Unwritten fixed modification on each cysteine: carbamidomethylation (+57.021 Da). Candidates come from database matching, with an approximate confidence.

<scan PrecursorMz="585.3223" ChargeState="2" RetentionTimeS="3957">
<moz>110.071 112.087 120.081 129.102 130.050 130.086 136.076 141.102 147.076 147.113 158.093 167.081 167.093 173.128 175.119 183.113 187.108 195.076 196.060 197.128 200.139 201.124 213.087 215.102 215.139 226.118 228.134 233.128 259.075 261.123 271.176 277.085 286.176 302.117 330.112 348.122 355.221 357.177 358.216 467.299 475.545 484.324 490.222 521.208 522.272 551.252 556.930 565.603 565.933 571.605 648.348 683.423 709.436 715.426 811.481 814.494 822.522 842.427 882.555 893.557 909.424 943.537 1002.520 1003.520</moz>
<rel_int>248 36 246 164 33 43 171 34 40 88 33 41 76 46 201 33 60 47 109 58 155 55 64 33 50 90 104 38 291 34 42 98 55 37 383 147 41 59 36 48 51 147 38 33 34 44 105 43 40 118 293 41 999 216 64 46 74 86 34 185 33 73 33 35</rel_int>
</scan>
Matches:
- EM(+15.99)ALPQPVIR (near certain, 99%)
Mods: oxidation on M2; Mass error: +2.2 ppm; Share of listed intensity explained: 45%; Cleavages seen: 5 of 9; Measured neutral mass: 1168.630 Da; Specificity: one end was not made by the enzyme
Marked peaks: 175.119: y1+; 484.324: y4+; 709.436: y6+; 355.221: y6++; 822.522: y7+; 893.557: y8+; 277.085: b2+; 348.122: b3+; 158.093: y1-NH3+; 271.176: y2-NH3+; 467.299: y4-NH3+; 213.087: b2-CH4SO+; 259.075: b2-H2O+; 330.112: b3-H2O+; 197.128: int(PV); 226.118: int(PQ); 112.087: imm(R-NH3)

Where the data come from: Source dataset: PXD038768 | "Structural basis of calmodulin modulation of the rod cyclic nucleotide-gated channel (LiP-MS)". The specimen is from Bos taurus. Conditions of this sample: material: rod outer segment membranes. Proteolysis was carried out with trypsin. Which instrument and fragmentation? Orbitrap Exploris 480 and HCD.